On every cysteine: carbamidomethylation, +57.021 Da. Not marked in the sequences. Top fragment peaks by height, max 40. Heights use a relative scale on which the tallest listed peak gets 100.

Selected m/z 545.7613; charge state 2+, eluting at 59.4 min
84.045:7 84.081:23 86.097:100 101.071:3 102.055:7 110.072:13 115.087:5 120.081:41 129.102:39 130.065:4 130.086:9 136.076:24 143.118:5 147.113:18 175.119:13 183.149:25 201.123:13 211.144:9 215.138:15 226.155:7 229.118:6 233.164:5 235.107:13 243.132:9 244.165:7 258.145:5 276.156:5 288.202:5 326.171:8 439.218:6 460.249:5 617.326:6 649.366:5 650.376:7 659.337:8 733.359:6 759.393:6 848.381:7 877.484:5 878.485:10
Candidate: IEDFFYEK
Certainty: very likely, 90%
Molecular formula: C53H71N9O16
Theoretical neutral mass: 1089.5019 Da
Explained intensity: 62%
Backbone bonds with an ion: 5 of 7
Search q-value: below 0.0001
Precursor neutral mass: 1089.508 Da
Explained peaks:
84.045 7 E-H2O immonium
84.081 23 K-NH3 immonium
86.097 100 L/I immonium
101.071 3 ?
102.055 7 E immonium
110.072 13 ?
115.087 5 ?
120.081 41 F immonium
129.102 39 y1-H2O
130.065 4 ?
130.086 9 y1-NH3
136.076 24 Y immonium
143.118 5 ?
147.113 18 y1
175.119 13 ?
183.149 25 ?
201.123 13 ?
211.144 9 ?
215.138 15 a2
226.155 7 ?
229.118 6 ?
233.164 5 ?
235.107 13 ?
243.132 9 b2
244.165 7 ?
258.145 5 y2-H2O
276.156 5 y2
288.202 5 ?
326.171 8 ?
439.218 6 y3
460.249 5 ?
617.326 6 ?
649.366 5 ?
650.376 7 ?
659.337 8 ?
733.359 6 y5
759.393 6 ?
848.381 7 y6
877.484 5 ?
878.485 10 ?

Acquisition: Organism of origin: Nasonia vitripennis. Protease: trypsin. For these measurements the instrument was Q Exactive HF.